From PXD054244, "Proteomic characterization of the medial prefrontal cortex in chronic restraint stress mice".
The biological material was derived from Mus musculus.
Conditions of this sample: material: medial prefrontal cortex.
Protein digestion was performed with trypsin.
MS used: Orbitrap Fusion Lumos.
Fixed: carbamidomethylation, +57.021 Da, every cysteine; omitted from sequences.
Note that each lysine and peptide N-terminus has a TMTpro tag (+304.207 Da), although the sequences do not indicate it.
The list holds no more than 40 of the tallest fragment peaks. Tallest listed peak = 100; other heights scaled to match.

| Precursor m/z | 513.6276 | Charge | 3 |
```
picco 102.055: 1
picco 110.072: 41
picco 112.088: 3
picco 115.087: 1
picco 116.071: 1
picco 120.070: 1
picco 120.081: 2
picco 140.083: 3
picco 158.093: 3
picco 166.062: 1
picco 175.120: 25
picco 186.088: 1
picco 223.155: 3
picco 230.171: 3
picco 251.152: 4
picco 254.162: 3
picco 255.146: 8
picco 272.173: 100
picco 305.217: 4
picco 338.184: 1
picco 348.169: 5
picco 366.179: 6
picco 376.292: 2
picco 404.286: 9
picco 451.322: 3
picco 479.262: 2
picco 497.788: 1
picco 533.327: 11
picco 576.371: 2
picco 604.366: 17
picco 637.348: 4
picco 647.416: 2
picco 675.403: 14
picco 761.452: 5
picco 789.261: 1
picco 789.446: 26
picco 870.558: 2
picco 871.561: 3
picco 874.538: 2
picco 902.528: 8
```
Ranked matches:
- VEAANIHIDPR, 99%
Calculated monoisotopic mass: 1537.8537 Da
Backbone bonds with an ion: 8 of 10
Protein match: Cadherin-8 (Cdh8, P97291)
Protein positions: 355-365
Protein's organism: Mus musculus
Observed mass: 1537.861 Da
Annotation:
ion	m/z
y(2)	272.173
H immonium	110.072
b(5)	789.446
y(1)	175.120
b(3)	604.366
b(4)	675.403
b(2)	533.327
b(1)	404.286
b(6)	902.528
y(2)-NH3	255.146
internal HID	366.179
a(5)	761.452
internal IH	251.152
cleaved tag	305.217
y(5)	637.348
internal IH-CO	223.155
y(2)-H2O	254.162
y(1)-NH3	158.093
R-NH3 immonium	112.088
a(6)	874.538
a(3)	576.371
a(1)	376.292
internal IHID	479.262
E immonium	102.055
internal AN	186.088